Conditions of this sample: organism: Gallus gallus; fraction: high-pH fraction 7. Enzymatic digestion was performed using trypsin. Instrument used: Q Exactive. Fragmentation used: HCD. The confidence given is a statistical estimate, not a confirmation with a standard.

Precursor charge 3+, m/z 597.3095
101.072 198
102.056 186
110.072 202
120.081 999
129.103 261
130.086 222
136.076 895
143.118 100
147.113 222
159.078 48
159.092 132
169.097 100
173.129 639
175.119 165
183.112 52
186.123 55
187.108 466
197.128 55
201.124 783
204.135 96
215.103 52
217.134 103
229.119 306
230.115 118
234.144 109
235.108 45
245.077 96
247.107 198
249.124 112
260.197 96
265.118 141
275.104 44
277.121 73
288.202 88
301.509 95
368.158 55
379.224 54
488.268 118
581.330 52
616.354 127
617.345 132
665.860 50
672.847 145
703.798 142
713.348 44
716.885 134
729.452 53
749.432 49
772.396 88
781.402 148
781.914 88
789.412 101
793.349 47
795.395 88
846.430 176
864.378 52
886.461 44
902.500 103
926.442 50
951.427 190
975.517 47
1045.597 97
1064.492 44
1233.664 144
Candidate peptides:
- VEEAQGMMK(cam)LVEQLK	0.70
Peaks accounted for: y1 +K 147.113, y2 +L 260.197, y5 +VEQ 616.354, y6 +L 729.452, y8 +MK(cam) 1045.597, y10 +GM 1233.664, y10++ 617.345, y12++ +AQ 716.885, y13++ +E 781.402, b2 +VE 229.119, y1-H2O 129.103, y1-NH3 130.086, y11-NH3++ 672.847, y13-H2O++ 772.396, a2 201.124, immonium Q 101.072, immonium E 102.056